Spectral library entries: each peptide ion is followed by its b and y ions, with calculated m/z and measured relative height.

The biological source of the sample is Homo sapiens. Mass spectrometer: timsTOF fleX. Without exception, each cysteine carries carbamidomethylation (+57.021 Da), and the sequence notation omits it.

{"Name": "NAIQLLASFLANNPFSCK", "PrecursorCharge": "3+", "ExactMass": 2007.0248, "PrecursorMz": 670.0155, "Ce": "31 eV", "Mz": [299.171, 394.175, 427.230, 540.314, 541.244, 599.290, 638.297, 653.398, 724.435, 734.866, 752.340, 811.467, 866.383, 937.420, 1050.504, 1071.620, 1197.572, 1284.604], "rel": [578, 603, 471, 768, 859, 999, 801, 627, 438, 339, 850, 446, 892, 99, 586, 611, 603, 99], "ann": ["b3", "y3", "b4", "b5", "y4", "y10++", "y5", "b6", "b7", "y13++", "y6", "b8", "y7", "y8", "y9", "b10", "y10", "y11"]}

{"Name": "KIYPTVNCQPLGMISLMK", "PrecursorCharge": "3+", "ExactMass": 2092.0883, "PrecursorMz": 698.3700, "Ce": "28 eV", "Mz": [391.237, 405.250, 478.269, 488.750, 495.280, 502.302, 552.779, 559.309, 591.353, 601.305, 603.350, 639.324, 657.847, 696.346, 702.419, 722.394, 745.880, 779.415, 816.461, 844.930, 892.499, 973.999, 976.492, 989.552, 1104.551, 1117.611], "rel": [520, 555, 465, 652, 611, 395, 700, 527, 506, 506, 458, 451, 534, 583, 340, 375, 659, 985, 638, 250, 409, 340, 166, 999, 319, 194], "ann": ["y3", "b3", "y4", "b8++", "y9++", "b4", "b9++", "y10++", "y5", "b10++", "b5", "y11++", "b11++", "y12++", "b6", "y6", "y13++", "y7", "b7", "y15++", "y8", "b17++", "b8", "y9", "b9", "y10"]}

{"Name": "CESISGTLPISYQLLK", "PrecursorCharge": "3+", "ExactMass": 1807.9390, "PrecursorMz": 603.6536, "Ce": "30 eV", "Mz": [290.081, 373.281, 377.113, 481.289, 490.197, 501.340, 537.832, 634.250, 664.403, 735.298, 751.435, 848.382, 864.519, 961.572], "rel": [185, 288, 306, 468, 329, 297, 801, 126, 297, 342, 999, 216, 382, 472], "ann": ["b2", "y3", "b3", "y8++", "b4", "y4", "y9++", "b6", "y5", "b7", "y6", "b8", "y7", "y8"]}

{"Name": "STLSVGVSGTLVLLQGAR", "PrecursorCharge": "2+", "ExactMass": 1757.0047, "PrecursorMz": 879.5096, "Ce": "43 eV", "Mz": [302.171, 389.203, 431.236, 488.271, 544.320, 545.293, 644.361, 657.404, 756.473, 788.415, 869.557, 889.463, 970.604, 1002.547, 1027.626, 1114.658, 1213.726, 1214.699, 1270.748, 1369.816], "rel": [617, 248, 751, 442, 375, 87, 583, 382, 275, 295, 382, 516, 436, 134, 74, 999, 241, 483, 490, 67], "ann": ["b3", "b4", "y4", "b5", "y5", "b6", "b7", "y6", "y7", "b9", "y8", "b10", "y9", "b11", "y10", "y11", "y12", "b13", "y13", "y14"]}

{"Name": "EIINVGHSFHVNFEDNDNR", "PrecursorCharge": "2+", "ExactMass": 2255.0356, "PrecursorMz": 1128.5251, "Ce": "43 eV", "Mz": [289.162, 518.232, 569.329, 633.259, 762.301, 763.410, 997.510, 1023.413, 1134.569, 1687.721], "rel": [949, 646, 588, 999, 705, 235, 201, 210, 210, 504], "ann": ["y2", "y4", "b5", "y5", "y6", "b7", "b9", "y8", "b10", "y14"]}

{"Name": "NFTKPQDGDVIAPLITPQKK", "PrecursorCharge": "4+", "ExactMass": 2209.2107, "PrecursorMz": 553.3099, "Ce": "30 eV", "Mz": [403.266, 414.271, 462.797, 498.316, 500.319, 502.228, 551.762, 601.367, 604.392, 690.417, 714.451, 827.535, 860.486, 924.588, 995.625, 1003.448, 1102.516, 1108.709], "rel": [415, 473, 999, 583, 321, 473, 358, 952, 552, 389, 694, 263, 515, 562, 131, 263, 489, 279], "ann": ["y3", "y7++", "y8++", "y9++", "y4", "b9++", "b10++", "y5", "y11++", "y13++", "y6", "y7", "y16++", "y8", "y9", "b9", "b10", "y10"]}

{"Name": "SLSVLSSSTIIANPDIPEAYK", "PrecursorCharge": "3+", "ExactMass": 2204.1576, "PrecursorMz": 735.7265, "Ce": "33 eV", "Mz": [387.224, 466.740, 500.308, 587.340, 607.309, 720.393, 835.420, 862.452, 909.978, 932.472, 959.512, 975.536, 1003.028, 1046.515, 1117.552, 1159.657, 1230.636], "rel": [847, 999, 580, 238, 419, 105, 932, 638, 657, 837, 466, 485, 590, 514, 542, 447, 266], "ann": ["b4", "y8++", "b5", "b6", "y5", "y6", "y7", "b9", "y17++", "y8", "y18++", "b10", "y19++", "y9", "y10", "b12", "y11"]}

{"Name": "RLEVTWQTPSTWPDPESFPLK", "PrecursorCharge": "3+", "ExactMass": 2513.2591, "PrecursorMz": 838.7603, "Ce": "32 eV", "Mz": [357.250, 393.219, 457.248, 498.303, 507.772, 515.266, 556.298, 591.350, 599.351, 608.306, 650.338, 658.830, 720.393, 743.378, 750.872, 785.430, 791.904, 801.396, 817.445, 865.425, 913.489, 932.472, 962.465, 1014.537, 1029.525, 1128.042, 1215.604, 1299.669, 1316.652, 1403.684, 1485.749, 1500.737], "rel": [386, 772, 510, 606, 689, 538, 565, 434, 661, 531, 689, 475, 469, 661, 958, 193, 751, 586, 558, 358, 544, 551, 689, 999, 737, 469, 565, 186, 255, 372, 861, 200], "ann": ["y3", "b6++", "b7++", "b4", "b8++", "y9++", "b9++", "y5", "b5", "y10++", "b11++", "y11++", "y6", "b12++", "y13++", "b6", "b13++", "y14++", "y7", "y15++", "b7", "y8", "b16++", "b8", "y9", "b19++", "y10", "b11", "y11", "y12", "b12", "y13"]}

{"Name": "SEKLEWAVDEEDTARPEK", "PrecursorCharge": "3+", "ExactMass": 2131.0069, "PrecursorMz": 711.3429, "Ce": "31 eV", "Mz": [373.208, 458.261, 594.283, 600.346, 658.804, 816.421, 837.884, 844.420, 894.426, 943.488, 958.473, 993.458, 1189.533], "rel": [455, 558, 771, 426, 176, 610, 823, 169, 375, 595, 639, 999, 81], "ann": ["y3", "b4", "b10++", "y5", "b11++", "y7", "y14++", "b7", "y15++", "b8", "y16++", "b17++", "y10"]}

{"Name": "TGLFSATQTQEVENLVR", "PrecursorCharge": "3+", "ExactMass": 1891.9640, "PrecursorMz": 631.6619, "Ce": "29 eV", "Mz": [419.229, 501.314, 506.261, 544.291, 577.298, 630.357, 658.844, 678.346, 729.425, 806.404, 858.468, 907.452, 986.527, 1087.574, 1263.622], "rel": [723, 661, 420, 393, 999, 172, 648, 331, 538, 372, 351, 420, 455, 282, 386], "ann": ["b4", "y4", "b5", "y9++", "b6", "y5", "y11++", "b7", "y6", "b8", "y7", "b9", "y8", "y9", "b12"]}

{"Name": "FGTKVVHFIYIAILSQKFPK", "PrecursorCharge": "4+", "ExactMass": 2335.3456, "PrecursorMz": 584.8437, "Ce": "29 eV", "Mz": [306.145, 367.713, 385.221, 391.234, 424.255, 458.756, 480.797, 515.298, 516.316, 519.329, 533.308, 572.858, 596.829, 632.377, 647.388, 653.371, 654.390, 688.890, 710.932, 734.420, 745.432, 769.436, 784.466, 801.974, 847.504, 852.995, 902.530, 909.519, 916.504, 960.588, 973.567, 1031.625, 1047.101, 1066.635, 1144.709, 1192.651, 1307.772, 1376.772, 1489.857], "rel": [222, 350, 427, 34, 232, 410, 754, 373, 336, 182, 299, 538, 414, 252, 77, 451, 535, 999, 461, 858, 232, 225, 276, 205, 158, 182, 276, 215, 155, 145, 249, 168, 269, 138, 185, 40, 118, 135, 40], "ann": ["b3", "y6++", "b7++", "y3", "y7++", "b8++", "y8++", "b9++", "y9++", "y4", "b5", "y10++", "b10++", "b6", "y5", "b11++", "y11++", "b12++", "y12++", "y6", "b13++", "b7", "y13++", "b14++", "y7", "y14++", "y15++", "b16++", "b8", "y8", "b17++", "y9", "b18++", "y18++", "y10", "b10", "y11", "b12", "b13"]}